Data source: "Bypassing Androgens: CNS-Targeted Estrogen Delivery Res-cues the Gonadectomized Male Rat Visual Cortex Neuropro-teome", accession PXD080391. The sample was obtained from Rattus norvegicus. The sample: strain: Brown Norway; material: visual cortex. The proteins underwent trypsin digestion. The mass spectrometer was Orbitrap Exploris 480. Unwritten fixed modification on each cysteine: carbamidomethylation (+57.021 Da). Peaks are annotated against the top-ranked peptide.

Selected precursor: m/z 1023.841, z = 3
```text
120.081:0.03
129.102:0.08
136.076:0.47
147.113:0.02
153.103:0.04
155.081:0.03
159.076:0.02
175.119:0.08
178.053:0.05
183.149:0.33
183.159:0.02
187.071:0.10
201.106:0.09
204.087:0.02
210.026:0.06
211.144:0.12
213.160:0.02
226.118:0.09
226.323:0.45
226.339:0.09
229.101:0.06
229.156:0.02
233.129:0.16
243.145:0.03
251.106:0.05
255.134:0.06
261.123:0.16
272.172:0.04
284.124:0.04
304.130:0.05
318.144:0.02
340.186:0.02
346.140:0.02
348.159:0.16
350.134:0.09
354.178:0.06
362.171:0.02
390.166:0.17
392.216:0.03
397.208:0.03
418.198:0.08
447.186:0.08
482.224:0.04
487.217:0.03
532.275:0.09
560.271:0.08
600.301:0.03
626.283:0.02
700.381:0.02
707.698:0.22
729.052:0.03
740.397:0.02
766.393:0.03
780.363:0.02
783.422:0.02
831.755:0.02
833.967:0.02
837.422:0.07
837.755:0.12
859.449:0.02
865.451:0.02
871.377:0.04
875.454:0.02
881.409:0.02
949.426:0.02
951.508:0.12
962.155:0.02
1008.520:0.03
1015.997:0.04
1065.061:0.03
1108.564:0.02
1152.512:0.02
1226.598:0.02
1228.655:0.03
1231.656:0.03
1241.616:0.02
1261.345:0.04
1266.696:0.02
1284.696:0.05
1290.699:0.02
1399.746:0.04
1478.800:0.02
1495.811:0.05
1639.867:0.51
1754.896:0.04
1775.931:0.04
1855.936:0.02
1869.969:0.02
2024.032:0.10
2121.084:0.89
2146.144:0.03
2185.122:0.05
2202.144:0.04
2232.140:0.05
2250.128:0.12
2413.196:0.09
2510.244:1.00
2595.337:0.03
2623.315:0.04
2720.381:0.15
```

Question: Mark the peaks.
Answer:
175.119,y1
783.422,y8
392.216,y8++
951.508,y10
1495.811,y16
1639.867,y18
1754.896,y19
1855.936,y20
2024.032,y22
2121.084,y23
2250.128,y24
2413.196,y25
2510.244,y26
2623.315,y27
2720.381,y28
187.071,b2
350.134,b3
447.186,b4
560.271,b5
949.426,b8
766.393,y8-NH3
1478.800,y16-NH3
159.076,a2
532.275,a5
155.081,PG internal
183.149,PL-CO internal
211.144,PL internal
226.118,APG internal
233.129,YP-CO internal
261.123,YP internal
318.144,GYP internal
390.166,PYE internal
482.224,PPATD internal
487.217,PYEP internal
600.301,PLPYE internal
136.076,imm Y

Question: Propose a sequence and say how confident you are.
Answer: EGYPLPYEPPATDGSPGPPPVPAPGPGSGRR (98%)

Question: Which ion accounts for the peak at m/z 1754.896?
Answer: That peak, m/z 1754.896, is y19: the last 19 residues (DGSPGPPPVPAPGPGSGRR), charge 1+.

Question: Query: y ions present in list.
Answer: y1, y8, y10, y16, y18, y19, y20, y22, y23, y24, y25, y26, y27 and y28.